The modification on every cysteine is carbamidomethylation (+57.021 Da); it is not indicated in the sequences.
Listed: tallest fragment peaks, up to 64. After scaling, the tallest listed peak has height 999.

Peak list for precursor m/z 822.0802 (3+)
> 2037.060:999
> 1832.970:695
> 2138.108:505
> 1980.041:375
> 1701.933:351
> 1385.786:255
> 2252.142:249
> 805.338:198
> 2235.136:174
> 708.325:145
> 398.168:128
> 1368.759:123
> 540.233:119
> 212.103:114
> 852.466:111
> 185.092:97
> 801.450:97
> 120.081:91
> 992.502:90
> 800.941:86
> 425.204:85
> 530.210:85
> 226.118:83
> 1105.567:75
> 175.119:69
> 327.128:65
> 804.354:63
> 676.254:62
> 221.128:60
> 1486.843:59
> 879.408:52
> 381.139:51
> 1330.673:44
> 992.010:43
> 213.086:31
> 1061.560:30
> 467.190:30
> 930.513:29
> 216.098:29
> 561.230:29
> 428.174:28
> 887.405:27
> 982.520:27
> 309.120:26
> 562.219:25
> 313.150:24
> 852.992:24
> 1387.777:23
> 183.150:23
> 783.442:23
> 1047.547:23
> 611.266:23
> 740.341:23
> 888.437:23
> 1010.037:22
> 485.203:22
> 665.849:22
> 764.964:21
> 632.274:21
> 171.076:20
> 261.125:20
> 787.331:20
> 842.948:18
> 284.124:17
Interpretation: DPNTGFMTNTPLEVFTITPGRR [highly likely]
PTMs: none | Theoretical neutral mass: 2463.2216 Da | Mass error: -1.2 ppm | Order not fixed by the main ion series: D1-P2, P11-R21
Annotated peaks:
120.08  Imm-F
175.12  y1
185.09  a2
212.10  internal PN
213.09  b2
216.10  internal NT
309.12  b3-H2O
313.15  internal PNT
327.13  b3
428.17  b4
467.19  b5-H2O
485.20  b5
632.27  b6
783.44  y7-NH3
800.94  y14^2
801.45  y14^2 iso1
842.95  y15-NH3^2
930.51  y8-NH3
1010.04  y18-H2O^2
1368.76  y12-NH3
1385.79  y12
1486.84  y13
1701.93  y15
1832.97  y16
1980.04  y17
2037.06  y18
2138.11  y19
2235.14  y20-NH3
2252.14  y20

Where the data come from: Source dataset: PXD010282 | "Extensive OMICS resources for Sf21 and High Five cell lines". The study's record names Spodoptera frugiperda and Trichoplusia ni. The digest was prepared with trypsin. Where isotope peaks gave a fragment's charge, it was converted to its singly charged m/z.